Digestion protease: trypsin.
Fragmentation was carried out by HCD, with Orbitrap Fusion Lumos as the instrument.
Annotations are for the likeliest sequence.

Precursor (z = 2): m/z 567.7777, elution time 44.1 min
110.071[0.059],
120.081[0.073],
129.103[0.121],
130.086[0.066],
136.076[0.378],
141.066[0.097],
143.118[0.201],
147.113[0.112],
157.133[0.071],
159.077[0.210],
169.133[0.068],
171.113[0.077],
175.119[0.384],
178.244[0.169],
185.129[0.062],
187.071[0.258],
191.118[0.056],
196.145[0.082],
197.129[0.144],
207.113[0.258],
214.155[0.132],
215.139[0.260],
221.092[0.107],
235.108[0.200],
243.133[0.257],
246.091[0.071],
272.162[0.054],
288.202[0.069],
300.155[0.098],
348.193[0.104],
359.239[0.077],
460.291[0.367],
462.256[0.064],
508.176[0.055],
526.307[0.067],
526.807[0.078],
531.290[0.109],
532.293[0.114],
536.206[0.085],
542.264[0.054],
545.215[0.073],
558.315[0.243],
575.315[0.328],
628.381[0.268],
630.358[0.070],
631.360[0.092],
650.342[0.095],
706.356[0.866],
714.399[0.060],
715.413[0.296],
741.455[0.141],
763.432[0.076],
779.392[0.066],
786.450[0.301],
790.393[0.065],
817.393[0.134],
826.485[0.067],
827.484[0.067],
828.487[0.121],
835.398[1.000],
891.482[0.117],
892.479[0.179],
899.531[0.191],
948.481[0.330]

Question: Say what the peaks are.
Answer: 175.119: y1 | 288.202: y2 | 359.239: y3 | 460.291: y4 | 575.315: y5 | 706.356: y6 | 835.398: y7 | 948.481: y8 | 187.071: b2 | 300.155: b3 | 817.393: y7-H2O | 159.077: a2 | 272.162: a3

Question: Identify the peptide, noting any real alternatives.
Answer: GEIEMDTAIR
Est. probability: 0.99

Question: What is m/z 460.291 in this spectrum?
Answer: m/z 460.291 represents y4, namely the last 4 residues (TAIR), charge 1+.

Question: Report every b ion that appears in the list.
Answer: b2 and b3.